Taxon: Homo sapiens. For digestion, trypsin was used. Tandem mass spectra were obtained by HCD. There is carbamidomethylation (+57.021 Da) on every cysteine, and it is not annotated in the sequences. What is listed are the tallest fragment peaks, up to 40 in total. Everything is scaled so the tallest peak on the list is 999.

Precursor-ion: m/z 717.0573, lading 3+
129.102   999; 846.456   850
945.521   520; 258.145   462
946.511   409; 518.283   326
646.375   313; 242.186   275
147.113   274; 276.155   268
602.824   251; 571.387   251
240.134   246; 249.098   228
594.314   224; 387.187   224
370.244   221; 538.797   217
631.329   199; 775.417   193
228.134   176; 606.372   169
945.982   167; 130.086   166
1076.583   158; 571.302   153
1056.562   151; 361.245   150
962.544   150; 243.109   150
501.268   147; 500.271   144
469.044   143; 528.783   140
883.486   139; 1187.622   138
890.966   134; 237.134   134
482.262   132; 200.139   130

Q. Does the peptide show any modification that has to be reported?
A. None to report.

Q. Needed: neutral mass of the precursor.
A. Using (m/z − 1.00728) × 3, the mass is 2148.150 Da.

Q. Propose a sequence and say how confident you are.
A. LKQHVENLNQVAEKLEEK
Reliability: high, 99%
Other candidates: none

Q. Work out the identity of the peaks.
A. {"147.113": "y1", "276.155": "y2", "518.283": "y4", "646.375": "y5", "775.417": "y6", "846.456": "y7", "945.521": "y8", "1187.622": "y10", "594.314": "y10(2+)", "242.186": "b2", "370.244": "b3", "606.372": "b5", "962.544": "b8", "1076.583": "b9", "538.797": "b9(2+)", "602.824": "b10(2+)", "129.102": "y1-H2O", "130.086": "y1-NH3", "258.145": "y2-H2O", "387.187": "y3-H2O", "500.271": "y4-H2O", "1056.562": "y9-NH3", "528.783": "y9-NH3(2+)", "945.982": "y16-NH3(2+)", "200.139": "internal NL-CO", "228.134": "internal NL", "237.134": "internal HV", "243.109": "internal NQ"}

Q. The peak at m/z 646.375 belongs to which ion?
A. m/z 646.375 is labelled y5, which refers to the last 5 residues (KLEEK), charge 1+.

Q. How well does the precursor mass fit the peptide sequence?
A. The calculated m/z equals 717.0586; accordingly, the error equals -1.8 ppm.